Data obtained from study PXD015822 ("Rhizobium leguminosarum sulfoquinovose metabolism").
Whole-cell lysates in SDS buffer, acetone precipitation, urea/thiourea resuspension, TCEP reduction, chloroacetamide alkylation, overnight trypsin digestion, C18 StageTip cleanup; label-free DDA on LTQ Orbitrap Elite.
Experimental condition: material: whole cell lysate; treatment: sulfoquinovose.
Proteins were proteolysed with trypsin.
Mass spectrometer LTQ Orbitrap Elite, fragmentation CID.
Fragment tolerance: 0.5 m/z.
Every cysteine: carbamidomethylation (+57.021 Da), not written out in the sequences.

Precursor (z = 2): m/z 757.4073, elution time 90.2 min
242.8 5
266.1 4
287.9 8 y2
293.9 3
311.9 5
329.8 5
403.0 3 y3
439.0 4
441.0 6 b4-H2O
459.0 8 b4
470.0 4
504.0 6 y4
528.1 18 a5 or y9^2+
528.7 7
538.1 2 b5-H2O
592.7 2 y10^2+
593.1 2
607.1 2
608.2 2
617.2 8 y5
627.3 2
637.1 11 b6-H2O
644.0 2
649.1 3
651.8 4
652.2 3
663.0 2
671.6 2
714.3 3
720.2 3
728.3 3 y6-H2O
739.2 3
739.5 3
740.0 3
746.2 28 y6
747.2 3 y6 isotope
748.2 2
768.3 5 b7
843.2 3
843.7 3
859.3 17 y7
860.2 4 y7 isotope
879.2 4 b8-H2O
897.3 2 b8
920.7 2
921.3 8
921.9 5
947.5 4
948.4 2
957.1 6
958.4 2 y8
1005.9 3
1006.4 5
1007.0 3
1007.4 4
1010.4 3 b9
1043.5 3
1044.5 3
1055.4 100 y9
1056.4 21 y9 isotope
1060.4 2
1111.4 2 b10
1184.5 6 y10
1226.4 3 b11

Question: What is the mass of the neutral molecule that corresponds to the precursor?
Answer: 1512.800 Da, where the mass equals 2 times (m/z − 1.00728).

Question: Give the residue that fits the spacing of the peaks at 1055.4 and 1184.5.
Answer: Delta = 129.1; match: glutamate (E) (residue mass 129.0).

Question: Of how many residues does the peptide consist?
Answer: Number of residues: 13.

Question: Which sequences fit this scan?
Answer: ESLEPVIELTDLR
P(correct): 99%

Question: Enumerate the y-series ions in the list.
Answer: y2, y3, y4, y5, y6, y7, y8, y9 and y10.

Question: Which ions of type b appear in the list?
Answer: b4, b7, b8, b9, b10 and b11.

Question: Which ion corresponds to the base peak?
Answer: m/z 1055.4 = y9; the last 9 residues (PVIELTDLR), charge 1+.